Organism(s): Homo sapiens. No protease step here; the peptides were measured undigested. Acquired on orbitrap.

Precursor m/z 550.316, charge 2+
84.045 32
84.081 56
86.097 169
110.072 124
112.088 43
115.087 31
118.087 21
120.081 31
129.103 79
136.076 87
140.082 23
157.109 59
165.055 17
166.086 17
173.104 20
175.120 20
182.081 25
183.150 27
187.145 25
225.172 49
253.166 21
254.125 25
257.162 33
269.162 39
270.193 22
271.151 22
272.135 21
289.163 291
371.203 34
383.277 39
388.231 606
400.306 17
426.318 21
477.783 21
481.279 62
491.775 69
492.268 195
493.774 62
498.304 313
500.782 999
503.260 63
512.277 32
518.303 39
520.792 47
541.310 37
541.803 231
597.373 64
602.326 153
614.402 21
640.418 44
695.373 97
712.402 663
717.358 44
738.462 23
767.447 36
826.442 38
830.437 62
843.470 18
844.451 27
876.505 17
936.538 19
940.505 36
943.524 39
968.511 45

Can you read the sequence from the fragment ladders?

Precursor (2+) at m/z 550.316: neutral mass 1098.617 Da.

Starting from water plus a proton (19.018), the y series reads from the C-terminus:
y1 118.087: +99.069 = V
y3 388.231: +270.144 = possibly N + R (order not shown)
y4 503.260: +115.029 = D
y5 602.326: +99.066 = V
y6 717.358: +115.032 = D
y7 830.437: +113.079 = L/I
y8 943.524: +113.087 = L/I
MH+ minus the last y ion: 156.10 = R

b ladder (N-terminus first), start = proton (1.007):
b2 270.193: +269.186 = possibly L/I + R (order not shown)
b3 383.277: +113.084 = L/I
b4 498.304: +115.027 = D
b5 597.373: +99.069 = V
b6 712.402: +115.029 = D
b7 826.442: +114.040 = N
From the final b ion to the whole peptide (MH+ minus water): 255.17 = possibly R + V (order not shown)

From b 826.442, y 118.087 and the neutral mass: 156.10 = R

The match is RLLDVDNRV (calculated mass 1098.615 Da). Caveat: nothing in these steps tells L from I.

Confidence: 0.99
Fragment annotation: imm L/I at 86.097 | imm R-17 at 112.088 | y1 at 118.087 | b2-17 at 253.166 | y2-17 at 257.162 | b2 at 270.193 | int NR at 271.151 | y3-17 at 371.203 | b3 at 383.277 | y3 at 388.231 | b4-17 at 481.279 | b8^2 at 491.775 | b4 at 498.304 | y4 at 503.260 | prec-18^2 at 541.310 | prec-17^2 at 541.803 | b5 at 597.373 | y5 at 602.326 | b6-17 at 695.373 | b6 at 712.402 | y6 at 717.358 | b7 at 826.442 | y7 at 830.437 | y8 at 943.524